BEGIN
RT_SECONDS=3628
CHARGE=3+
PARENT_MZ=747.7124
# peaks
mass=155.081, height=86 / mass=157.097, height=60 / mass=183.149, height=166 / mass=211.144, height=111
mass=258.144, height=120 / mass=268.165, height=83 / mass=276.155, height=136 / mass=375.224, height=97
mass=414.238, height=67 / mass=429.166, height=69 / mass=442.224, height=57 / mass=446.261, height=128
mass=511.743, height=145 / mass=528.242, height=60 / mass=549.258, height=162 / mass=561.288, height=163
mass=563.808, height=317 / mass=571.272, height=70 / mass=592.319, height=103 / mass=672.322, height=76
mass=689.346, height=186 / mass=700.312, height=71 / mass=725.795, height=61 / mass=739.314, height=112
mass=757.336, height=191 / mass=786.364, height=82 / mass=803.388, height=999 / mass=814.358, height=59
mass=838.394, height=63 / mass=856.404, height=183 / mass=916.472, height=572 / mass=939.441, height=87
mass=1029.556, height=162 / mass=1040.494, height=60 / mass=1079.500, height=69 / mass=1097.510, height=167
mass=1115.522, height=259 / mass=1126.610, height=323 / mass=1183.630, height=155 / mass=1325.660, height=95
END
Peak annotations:
| m/z | ion |
|---|---|
| 276.155 | y2 +EK |
| 375.224 | y3 +V |
| 446.261 | y4 +A |
| 561.288 | y5 +D |
| 689.346 | y6 +Q |
| 803.388 | y7 +N |
| 916.472 | y8 +I |
| 1029.556 | y9 +L |
| 1126.610 | y10 +P |
| 563.808 | y10++ |
| 1183.630 | y11 +G |
| 592.319 | y11++ |
| 157.097 | b2 +VG |
| 571.272 | b6 |
| 700.312 | b7 +E |
| 757.336 | b8 +G |
| 856.404 | b9 +V |
| 1115.522 | b12 +TTG |
| 1325.660 | b14 +PL |
| 258.144 | y2-H2O |
| 672.322 | y6-NH3 |
| 786.364 | y7-NH3 |
| 838.394 | b9-H2O |
| 939.441 | b10-H2O |
| 1040.494 | b11-H2O |
| 1097.510 | b12-H2O |
| 155.081 | int GP |
| 183.149 | int PL-CO |
| 211.144 | int PL |
| 268.165 | int GPL |
Interpretation: VGDGLEEGVTTGPLINQDAVEK
Match probability: 0.99
PTMs: none | Monoisotopic mass: 2240.1172 Da | Precursor error: -0.8 ppm | Explained intensity: 86% | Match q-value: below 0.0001 | Protein: Succinate semialdehyde dehydrogenase (Pden_2257, A1B4A5) | Position in protein: 328-349 | Observed mass: 2240.115 Da

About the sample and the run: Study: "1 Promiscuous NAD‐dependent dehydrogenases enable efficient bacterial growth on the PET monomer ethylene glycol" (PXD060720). Origin (species): Paracoccus denitrificans SD1. Experimental condition: material: cells. Protein digestion was performed with trypsin. Instrument: Orbitrap Exploris 480; fragmentation: HCD.